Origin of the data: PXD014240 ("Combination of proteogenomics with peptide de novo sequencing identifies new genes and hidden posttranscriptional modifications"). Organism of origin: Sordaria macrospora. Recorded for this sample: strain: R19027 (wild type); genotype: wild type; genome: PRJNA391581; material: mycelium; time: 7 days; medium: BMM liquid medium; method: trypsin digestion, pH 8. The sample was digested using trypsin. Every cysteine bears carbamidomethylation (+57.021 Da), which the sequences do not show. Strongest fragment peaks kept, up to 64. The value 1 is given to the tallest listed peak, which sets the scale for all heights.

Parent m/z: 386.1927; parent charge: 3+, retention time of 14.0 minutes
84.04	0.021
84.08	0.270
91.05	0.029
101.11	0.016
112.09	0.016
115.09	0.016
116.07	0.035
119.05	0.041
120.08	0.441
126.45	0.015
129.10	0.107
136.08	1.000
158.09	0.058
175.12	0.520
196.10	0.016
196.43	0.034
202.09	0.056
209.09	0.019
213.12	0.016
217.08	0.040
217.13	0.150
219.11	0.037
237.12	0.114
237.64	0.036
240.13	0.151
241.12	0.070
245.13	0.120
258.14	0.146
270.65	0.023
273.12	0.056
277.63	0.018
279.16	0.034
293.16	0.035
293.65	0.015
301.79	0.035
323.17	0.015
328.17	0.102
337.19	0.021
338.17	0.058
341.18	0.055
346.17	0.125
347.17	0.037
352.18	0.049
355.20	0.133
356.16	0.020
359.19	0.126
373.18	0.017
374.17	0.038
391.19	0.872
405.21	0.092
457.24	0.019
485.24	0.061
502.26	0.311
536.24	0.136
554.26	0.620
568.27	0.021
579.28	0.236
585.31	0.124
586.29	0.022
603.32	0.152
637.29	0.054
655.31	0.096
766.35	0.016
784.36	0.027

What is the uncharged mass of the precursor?
Take the m/z, subtract 1.00728, multiply what remains by 3, and you get 1155.556 Da.

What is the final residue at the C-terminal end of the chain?
Arginine [R].

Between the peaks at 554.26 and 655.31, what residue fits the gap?
Gap of 101.05 observed, consistent with residue mass 101.05 for threonine (T).

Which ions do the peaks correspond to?
y1+ +R 175.12
y3+ +TD 391.19
y3++ 196.10
y4+ +Y 554.26
y4++ 277.63
y5+ +T 655.31
b2+ +KE 258.14
b3+ +P 355.20
b4+ +F 502.26
b5+ +T 603.32
y1-NH3+ 158.09
y2-NH3+ 273.12
y3-H2O+ 373.18
y3-NH3+ 374.17
y4-H2O+ 536.24
y5-H2O+ 637.29
y6-H2O+ 784.36
b2-H2O+ 240.13
b2-NH3+ 241.12
b3-H2O+ 337.19
b3-NH3+ 338.17
b4-NH3+ 485.24
b5-H2O+ 585.31
b5-NH3+ 586.29
b5-H2O++ 293.16
b5-NH3++ 293.65
a1+ 101.11
internal TD 217.08
internal PF-CO 217.13
internal PF 245.13
internal PFT-H2O 328.17
internal PFT 346.17
imm(E-H2O) 84.04
imm(K-NH3) 84.08
imm(R-NH3) 112.09
imm(F) 120.08
imm(Y) 136.08

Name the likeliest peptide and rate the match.
KEPFTYTDR
Confidence: 0.99
Also possible: none close

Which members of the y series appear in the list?
y1, y3, y4 and y5.

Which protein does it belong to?
NAD(P)-binding domain-containing protein (SMACR_05872, A0A8S8ZKC5), residues 152 to 160.

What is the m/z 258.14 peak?
Assignment for m/z 258.14: b2+, i.e. the first 2 residues (KE), charge 1+.